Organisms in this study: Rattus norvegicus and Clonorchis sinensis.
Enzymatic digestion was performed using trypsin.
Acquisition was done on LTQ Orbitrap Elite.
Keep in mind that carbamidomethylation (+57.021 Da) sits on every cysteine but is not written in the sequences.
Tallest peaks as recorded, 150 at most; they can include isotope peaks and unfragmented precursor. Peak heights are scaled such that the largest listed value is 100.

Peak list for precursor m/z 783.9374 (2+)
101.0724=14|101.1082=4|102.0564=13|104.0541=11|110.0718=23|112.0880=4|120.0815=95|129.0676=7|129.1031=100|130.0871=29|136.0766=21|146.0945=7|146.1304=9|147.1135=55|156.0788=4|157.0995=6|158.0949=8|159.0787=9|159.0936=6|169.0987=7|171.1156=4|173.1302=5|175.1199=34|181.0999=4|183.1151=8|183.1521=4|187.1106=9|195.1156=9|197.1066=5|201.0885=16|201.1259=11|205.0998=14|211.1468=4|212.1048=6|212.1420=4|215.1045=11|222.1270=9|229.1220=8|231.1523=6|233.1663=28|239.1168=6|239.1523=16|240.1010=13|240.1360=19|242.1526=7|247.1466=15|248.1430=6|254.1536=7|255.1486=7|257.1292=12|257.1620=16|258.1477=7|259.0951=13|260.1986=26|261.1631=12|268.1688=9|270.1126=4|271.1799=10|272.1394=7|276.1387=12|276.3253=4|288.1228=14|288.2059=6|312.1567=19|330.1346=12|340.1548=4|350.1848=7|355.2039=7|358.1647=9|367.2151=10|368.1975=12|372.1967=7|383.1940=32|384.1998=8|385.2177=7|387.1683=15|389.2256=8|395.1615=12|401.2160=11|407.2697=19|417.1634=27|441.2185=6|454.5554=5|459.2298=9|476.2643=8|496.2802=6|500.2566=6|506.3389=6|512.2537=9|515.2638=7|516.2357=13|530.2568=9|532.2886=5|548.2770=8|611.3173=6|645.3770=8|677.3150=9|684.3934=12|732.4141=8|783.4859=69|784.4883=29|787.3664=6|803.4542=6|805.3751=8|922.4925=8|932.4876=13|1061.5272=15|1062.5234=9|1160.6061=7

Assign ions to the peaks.
147.11 is y1 +K; 260.20 is y2 +I; 407.27 is y3 +F; 506.34 is y4 +V; 922.49 is y8; 257.16 is b2 +KQ; 385.22 is b3 +Q; 532.29 is b4 +F; 645.38 is b5 +L; 732.41 is b6 +S; 803.45 is b7 +A; 932.49 is b8 +E; 1061.53 is b9 +E; 1160.61 is b10 +V; 129.10 is y1-H2O; 130.09 is y1-NH3; 239.15 is b2-H2O; 240.14 is b2-NH3; 367.22 is b3-H2O; 368.20 is b3-NH3; 515.26 is b4-NH3; 101.11 is a1; 288.12 is int(SAE); 340.15 is int(EEV-H2O); 358.16 is int(EEV); 417.16 is int(SAEE); 101.07 is imm Q; 102.06 is imm E; 120.08 is imm F; 1062.52 is b9 isotope

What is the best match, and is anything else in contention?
{"KQQFLSAEEVFIK": "99%"}

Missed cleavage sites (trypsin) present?
Missed cleavages: 1; C-terminal to K1.

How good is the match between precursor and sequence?
Referenced to the computed m/z of 783.9299, the error is +9.5 ppm.

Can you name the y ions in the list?
y1, y2, y3, y4 and y8.

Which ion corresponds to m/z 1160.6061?
m/z 1160.6061 = b10; the first 10 residues (KQQFLSAEEV), charge 1+.